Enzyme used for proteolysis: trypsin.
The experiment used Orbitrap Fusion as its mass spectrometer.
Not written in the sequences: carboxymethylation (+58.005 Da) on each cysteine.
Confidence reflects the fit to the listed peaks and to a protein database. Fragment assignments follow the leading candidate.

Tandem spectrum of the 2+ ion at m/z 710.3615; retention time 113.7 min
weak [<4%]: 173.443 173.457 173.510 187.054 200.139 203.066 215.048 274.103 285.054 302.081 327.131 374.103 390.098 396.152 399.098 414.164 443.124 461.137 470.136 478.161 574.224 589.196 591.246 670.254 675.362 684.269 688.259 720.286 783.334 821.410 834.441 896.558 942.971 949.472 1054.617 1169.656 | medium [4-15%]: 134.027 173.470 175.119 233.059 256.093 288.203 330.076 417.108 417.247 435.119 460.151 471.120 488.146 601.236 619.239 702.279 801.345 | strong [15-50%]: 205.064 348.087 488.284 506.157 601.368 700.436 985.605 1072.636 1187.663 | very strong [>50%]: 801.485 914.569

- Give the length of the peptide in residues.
  13 amino acid residues.

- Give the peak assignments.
  a1 134.027
y1 175.119
internal DS 203.066
a2 205.064
b2-H2O 215.048
b2 233.059
internal ADS-H2O 256.093
internal ADS 274.103
y2 288.203
b3-H2O 330.076
b3 348.087
b4-H2O 417.108
y3 417.247
b4 435.119
a5 478.161
b5-H2O 488.146
y4 488.284
b5 506.157
a6 591.246
b6-H2O 601.236
y5 601.368
b6 619.239
y6 700.436
b7-H2O 702.279
b7 720.286
b8-H2O 801.345
y7 801.485
y8-H2O 896.558
y8 914.569
y9 985.605
y10 1072.636
y11-H2O 1169.656
y11 1187.663

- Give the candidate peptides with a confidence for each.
  * CADSALTVLAELR	very strong

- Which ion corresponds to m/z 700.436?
  For m/z 700.436, the assignment is y6: the last 6 residues (VLAELR), charge 1+.

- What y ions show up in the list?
  y1, y2, y3, y4, y5, y6, y7, y8, y9, y10 and y11.

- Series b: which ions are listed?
  b2, b3, b4, b5, b6 and b7.